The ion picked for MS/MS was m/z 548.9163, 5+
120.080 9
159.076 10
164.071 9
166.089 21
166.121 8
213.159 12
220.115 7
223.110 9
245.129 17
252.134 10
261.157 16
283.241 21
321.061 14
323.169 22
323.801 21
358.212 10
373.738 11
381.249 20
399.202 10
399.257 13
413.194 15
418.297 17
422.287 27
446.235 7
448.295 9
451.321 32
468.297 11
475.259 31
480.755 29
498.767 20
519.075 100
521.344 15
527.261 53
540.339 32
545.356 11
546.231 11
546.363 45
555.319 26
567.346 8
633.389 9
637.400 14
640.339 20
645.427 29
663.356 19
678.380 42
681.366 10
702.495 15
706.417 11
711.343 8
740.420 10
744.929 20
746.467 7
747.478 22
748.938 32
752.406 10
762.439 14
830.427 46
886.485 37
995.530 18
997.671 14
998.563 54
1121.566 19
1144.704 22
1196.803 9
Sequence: [+304.2071]-IQVTPPGFQLVFLPFADDK[+304.2071]
Est. probability: 0.99
Other candidates: -
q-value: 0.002
Protein: X-ray repair cross-complementing protein 6 (XRCC6, P12956)
Location: 425-443
Neutral mass: 2739.545 Da
Residues the ladder does not order: P5-L10, V11-F12, P14-F15
Fragment matches: 527.261 -> internal PPGFQ | 546.363 -> b_2 | 678.380 -> y_9^2+ | 451.321 -> y_1 | 645.427 -> b_3 | 555.319 -> y_7^2+ | 498.767 -> y_6^2+ | 640.339 -> internal PPGFQL | 663.356 -> y_3-H2O | 418.297 -> b_1 | 358.212 -> internal FLP | 252.134 -> internal PPG | 399.202 -> internal PPGF | 752.406 -> y_4 | 681.366 -> y_3 | 120.080 -> immonium F | 746.467 -> b_4

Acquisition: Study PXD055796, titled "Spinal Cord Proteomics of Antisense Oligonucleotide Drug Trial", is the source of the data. organism=Homo sapiens. Sample details: run type: fraction series; material: spinal cord tissue; extract: high-pH reversed-phase peptide fraction; fraction: 43. Cleaved with trypsin. MS2 spectra: HCD, acquired on Orbitrap Astral.